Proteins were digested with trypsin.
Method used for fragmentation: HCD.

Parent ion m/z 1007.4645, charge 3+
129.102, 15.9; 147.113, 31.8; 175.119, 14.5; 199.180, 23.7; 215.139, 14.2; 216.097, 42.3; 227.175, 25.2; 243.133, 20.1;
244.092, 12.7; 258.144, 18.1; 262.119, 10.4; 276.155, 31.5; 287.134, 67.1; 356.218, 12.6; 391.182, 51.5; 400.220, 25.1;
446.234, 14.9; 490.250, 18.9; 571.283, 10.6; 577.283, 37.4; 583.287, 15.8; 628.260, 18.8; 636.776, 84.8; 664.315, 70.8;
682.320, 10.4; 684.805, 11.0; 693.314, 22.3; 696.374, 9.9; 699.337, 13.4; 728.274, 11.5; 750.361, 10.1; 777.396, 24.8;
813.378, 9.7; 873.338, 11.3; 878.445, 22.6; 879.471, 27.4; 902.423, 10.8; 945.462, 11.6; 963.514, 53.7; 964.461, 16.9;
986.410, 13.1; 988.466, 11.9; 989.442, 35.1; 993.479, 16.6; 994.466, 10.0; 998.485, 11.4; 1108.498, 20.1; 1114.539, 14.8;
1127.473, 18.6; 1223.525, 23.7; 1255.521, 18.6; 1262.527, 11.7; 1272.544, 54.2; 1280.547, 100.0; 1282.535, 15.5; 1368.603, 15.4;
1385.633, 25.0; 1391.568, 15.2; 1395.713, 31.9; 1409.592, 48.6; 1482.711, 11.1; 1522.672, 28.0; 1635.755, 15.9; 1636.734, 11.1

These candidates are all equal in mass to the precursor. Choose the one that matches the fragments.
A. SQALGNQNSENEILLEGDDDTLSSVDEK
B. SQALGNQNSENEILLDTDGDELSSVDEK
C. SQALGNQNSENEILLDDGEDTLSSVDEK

Chosen: A (SQALGNQNSENEILLEGDDDTLSSVDEK). Matched b and y ions stand at 23 for A, 18 for B and 20 for C.

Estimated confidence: confident, 99%
Fragment matches: y1-H2O at 129.102, y1 at 147.113, internal-IL-CO at 199.180, internal-TL at 215.139, b2 at 216.097, internal-IL at 227.175, internal-EI at 243.133, internal-EN at 244.092, y2-H2O at 258.144, y2 at 276.155, b3 at 287.134, internal-EIL at 356.218, y3 at 391.182, b4 at 400.220, y4 at 490.250, b6 at 571.283, y5 at 577.283, y6 at 664.315, b7-NH3 at 682.320, b7 at 699.337, y7 at 777.396, b8 at 813.378, y8 at 878.445, y9 at 993.479, y10 at 1108.498, y11 at 1223.525, b12-NH3 at 1255.521, y12-H2O at 1262.527, b12 at 1272.544, y12 at 1280.547, b13-NH3 at 1368.603, b13 at 1385.633, y13-H2O at 1391.568, y13 at 1409.592, y14 at 1522.672, y15 at 1635.755